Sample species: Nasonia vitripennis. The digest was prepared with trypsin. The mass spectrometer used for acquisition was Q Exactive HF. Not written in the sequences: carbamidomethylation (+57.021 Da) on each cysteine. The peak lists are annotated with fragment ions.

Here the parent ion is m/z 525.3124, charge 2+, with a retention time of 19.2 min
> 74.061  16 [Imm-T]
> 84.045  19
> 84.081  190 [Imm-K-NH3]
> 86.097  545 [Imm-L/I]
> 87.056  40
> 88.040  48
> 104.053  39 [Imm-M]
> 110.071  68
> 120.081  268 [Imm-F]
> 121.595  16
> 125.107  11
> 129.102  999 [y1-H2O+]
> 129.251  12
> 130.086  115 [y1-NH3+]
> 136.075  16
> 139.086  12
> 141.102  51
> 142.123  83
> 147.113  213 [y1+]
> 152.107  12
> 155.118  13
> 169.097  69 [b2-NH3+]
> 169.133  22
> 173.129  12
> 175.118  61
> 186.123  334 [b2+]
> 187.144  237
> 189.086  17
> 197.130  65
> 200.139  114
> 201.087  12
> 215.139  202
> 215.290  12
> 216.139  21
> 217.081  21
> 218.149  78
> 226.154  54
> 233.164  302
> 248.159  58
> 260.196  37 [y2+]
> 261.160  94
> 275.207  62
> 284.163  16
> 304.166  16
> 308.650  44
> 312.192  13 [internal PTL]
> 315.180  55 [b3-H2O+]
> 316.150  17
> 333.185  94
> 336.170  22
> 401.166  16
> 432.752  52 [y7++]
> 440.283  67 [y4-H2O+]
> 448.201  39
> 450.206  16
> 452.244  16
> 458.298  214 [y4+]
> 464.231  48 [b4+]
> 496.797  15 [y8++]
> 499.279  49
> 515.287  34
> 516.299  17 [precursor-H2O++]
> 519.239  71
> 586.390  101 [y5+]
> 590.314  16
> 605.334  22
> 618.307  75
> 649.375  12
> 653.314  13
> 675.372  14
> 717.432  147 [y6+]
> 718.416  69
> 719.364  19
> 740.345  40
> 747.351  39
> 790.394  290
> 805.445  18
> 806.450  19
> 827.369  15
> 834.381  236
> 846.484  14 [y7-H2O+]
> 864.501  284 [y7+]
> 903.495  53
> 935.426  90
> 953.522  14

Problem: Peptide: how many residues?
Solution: Peptide length = 9 residues.

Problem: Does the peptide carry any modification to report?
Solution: Modifications to report: none.

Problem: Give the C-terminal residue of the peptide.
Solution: Residue: lysine (K).

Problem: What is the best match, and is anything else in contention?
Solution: GKFMKPTLK (0.99)
Probably co-isolated: ITSEVADDAK, 2+, precursor 524.76. Ions: b2+ 215.14, y2+ 218.15, y4+ 448.20, y5+ 519.24, y6+ 618.31, y7+ 747.35, y8+ 834.38, y9+ 935.43